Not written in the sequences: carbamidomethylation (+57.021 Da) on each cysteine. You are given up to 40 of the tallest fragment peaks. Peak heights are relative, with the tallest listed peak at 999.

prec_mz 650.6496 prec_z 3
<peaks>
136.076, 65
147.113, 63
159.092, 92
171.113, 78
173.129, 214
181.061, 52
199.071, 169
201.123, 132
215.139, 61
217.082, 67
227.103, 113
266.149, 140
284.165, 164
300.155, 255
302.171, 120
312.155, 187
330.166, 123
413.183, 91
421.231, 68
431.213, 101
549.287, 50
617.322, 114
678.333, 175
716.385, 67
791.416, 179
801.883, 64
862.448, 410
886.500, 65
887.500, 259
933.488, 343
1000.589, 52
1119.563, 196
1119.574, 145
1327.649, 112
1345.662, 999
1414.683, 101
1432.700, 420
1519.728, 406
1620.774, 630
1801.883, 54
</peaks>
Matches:
1. [Acetyl]-SSLTSSPEWAALEQHHK - secure
Modifications: acetylation on the N-terminus; Elemental formula: C85H128N24O29; Monoisotopic mass: 1948.9279 Da; Precursor mass error: -0.5 ppm; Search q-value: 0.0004; Protein match: Glucose-6-phosphate isomerase (NEMVEDRAFT_v1g189712, A7SGU1); Residues: 2-18; Organism: Nematostella vectensis; Measured neutral mass: 1948.927 Da
Interpreted peaks:
<peaks>
136.076, 65 "none"
147.113, 63 "y1"
159.092, 92 "Imm-W"
171.113, 78 "none"
173.129, 214 "internal SL-CO"
181.061, 52 "none"
199.071, 169 "b2-H2O"
201.123, 132 "internal SL"
215.139, 61 "internal LT"
217.082, 67 "b2"
227.103, 113 "internal PE"
266.149, 140 "none"
284.165, 164 "none"
300.155, 255 "none"
302.171, 120 "a3"
312.155, 187 "b3-H2O"
330.166, 123 "b3"
413.183, 91 "internal PEW"
421.231, 68 "y3"
431.213, 101 "b4"
549.287, 50 "y4"
617.322, 114 "none"
678.333, 175 "y5"
716.385, 67 "none"
791.416, 179 "y6"
801.883, 64 "y14-H2O²⁺"
862.448, 410 "y7"
886.500, 65 "none"
887.500, 259 "none"
933.488, 343 "y8"
1000.589, 52 "none"
1119.563, 196 "none"
1119.574, 145 "y9"
1327.649, 112 "y11-H2O"
1345.662, 999 "y11"
1414.683, 101 "y12-H2O"
1432.700, 420 "y12"
1519.728, 406 "y13"
1620.774, 630 "y14"
1801.883, 54 "none"
</peaks>

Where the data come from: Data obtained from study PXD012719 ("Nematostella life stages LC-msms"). The sample was sourced from Nematostella vectensis. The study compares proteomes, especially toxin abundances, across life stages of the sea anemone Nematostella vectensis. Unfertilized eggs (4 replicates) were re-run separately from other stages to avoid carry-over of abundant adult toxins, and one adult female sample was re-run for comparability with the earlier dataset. Proteins were proteolysed with trypsin. Analysis was carried out on Q Exactive. Fragments with a clear isotope pattern were recalculated as singly charged ions.